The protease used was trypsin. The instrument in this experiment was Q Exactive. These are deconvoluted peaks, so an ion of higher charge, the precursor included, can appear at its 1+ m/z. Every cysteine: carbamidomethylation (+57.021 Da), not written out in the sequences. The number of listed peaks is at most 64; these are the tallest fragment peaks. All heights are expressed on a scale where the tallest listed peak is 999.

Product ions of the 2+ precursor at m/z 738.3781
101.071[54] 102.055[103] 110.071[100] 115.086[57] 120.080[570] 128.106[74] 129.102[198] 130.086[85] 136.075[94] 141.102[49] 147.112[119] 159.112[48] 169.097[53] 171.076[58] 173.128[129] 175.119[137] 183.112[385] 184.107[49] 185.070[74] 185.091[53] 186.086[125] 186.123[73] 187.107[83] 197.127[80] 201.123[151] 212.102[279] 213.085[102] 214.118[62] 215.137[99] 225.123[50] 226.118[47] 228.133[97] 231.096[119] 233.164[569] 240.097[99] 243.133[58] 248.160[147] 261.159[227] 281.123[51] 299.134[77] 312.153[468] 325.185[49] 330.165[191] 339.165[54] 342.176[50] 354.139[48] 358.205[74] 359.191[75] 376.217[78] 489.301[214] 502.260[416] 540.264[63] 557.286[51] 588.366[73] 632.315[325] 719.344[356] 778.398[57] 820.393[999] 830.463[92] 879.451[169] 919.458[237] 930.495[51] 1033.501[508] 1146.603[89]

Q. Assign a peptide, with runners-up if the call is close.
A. VTEINVTSPTCVR
Posterior probability: 0.99

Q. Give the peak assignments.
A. imm. E 102.055; a2 173.128; y1 175.119; b2-H2O 183.112; internal SP 185.091; internal NV-CO 186.123; b2 201.123; internal TE-H2O 213.085; internal NV 214.118; internal EI-CO 215.137; internal EI-H2O 225.123; internal IN 228.133; internal TE 231.096; internal EI 243.133; b3-H2O 312.153; b3 330.165; b5-NH3 540.264; b5 557.286; y5 632.315; y6 719.344; y7 820.393; y8 919.458; y9 1033.501; y10 1146.603

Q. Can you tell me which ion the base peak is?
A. The peak at m/z 820.393 comes from y7, that is, the last 7 residues (TSPTCVR), charge 1+.

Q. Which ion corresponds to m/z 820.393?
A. For m/z 820.393, the assignment is y7: the last 7 residues (TSPTCVR), charge 1+.

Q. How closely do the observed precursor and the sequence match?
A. theoretical_mz=738.3798; error=-2.3 ppm.

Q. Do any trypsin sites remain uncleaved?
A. The peptide contains none.